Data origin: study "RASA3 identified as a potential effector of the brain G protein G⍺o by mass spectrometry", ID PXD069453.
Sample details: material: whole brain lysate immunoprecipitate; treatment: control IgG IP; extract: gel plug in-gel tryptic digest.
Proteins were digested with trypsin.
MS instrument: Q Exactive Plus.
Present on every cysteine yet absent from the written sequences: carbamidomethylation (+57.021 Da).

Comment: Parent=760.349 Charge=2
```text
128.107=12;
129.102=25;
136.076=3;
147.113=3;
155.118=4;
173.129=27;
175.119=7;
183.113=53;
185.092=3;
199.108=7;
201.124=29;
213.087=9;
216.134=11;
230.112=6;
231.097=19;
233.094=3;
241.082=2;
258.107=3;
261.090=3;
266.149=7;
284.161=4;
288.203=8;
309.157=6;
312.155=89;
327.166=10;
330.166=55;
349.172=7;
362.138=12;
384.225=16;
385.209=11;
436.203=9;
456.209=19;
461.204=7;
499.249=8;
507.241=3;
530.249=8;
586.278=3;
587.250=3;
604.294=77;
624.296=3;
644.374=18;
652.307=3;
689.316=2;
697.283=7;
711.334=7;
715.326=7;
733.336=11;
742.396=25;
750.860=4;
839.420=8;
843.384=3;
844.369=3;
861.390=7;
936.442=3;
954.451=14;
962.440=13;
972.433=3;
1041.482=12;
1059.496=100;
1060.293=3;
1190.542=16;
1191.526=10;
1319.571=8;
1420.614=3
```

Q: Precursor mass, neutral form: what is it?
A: That works out to 1518.683 Da: (m/z − 1.00728) × 2.

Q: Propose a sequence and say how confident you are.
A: {"VTEMPTQEPASKDS": "99%"}

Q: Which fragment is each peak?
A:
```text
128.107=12 ?;
129.102=25 ?;
136.076=3 ?;
147.113=3 ?;
155.118=4 ?;
173.129=27 a2;
175.119=7 ?;
183.113=53 b2-H2O;
185.092=3 ?;
199.108=7 internal-PT;
201.124=29 b2;
213.087=9 internal-TE-H2O;
216.134=11 internal-SK;
230.112=6 internal-TQ;
231.097=19 internal-TE;
233.094=3 internal-EM-CO;
241.082=2 ?;
258.107=3 internal-QE;
261.090=3 internal-EM;
266.149=7 ?;
284.161=4 ?;
288.203=8 ?;
309.157=6 internal-PTQ-H2O;
312.155=89 b3-H2O;
327.166=10 internal-PTQ;
330.166=55 b3;
349.172=7 y3;
362.138=12 internal-TEM;
384.225=16 internal-PASK;
385.209=11 ?;
436.203=9 y4;
456.209=19 internal-PTQE;
461.204=7 b4;
499.249=8 internal-PASKD;
507.241=3 y5;
530.249=8 y10++;
586.278=3 y6-H2O;
587.250=3 y11-NH3++;
604.294=77 y6;
624.296=3 internal-PTQEPA;
644.374=18 ?;
652.307=3 ?;
689.316=2 ?;
697.283=7 ?;
711.334=7 ?;
715.326=7 y7-H2O;
733.336=11 y7;
742.396=25 ?;
750.860=4 ?;
839.420=8 ?;
843.384=3 y8-H2O;
844.369=3 y8-NH3;
861.390=7 y8;
936.442=3 ?;
954.451=14 ?;
962.440=13 y9;
972.433=3 ?;
1041.482=12 y10-H2O;
1059.496=100 y10;
1060.293=3 ?;
1190.542=16 y11;
1191.526=10 ?;
1319.571=8 y12;
1420.614=3 y13
```

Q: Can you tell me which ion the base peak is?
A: The peak at m/z 1059.496 comes from y10, that is, the last 10 residues (PTQEPASKDS), charge 1+.

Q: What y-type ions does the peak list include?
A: y3, y4, y5, y6, y7, y8, y9, y10, y11, y12 and y13.

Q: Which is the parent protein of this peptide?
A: Cryptochrome-2 (Cry2, Q9R194), residues 579 to 592.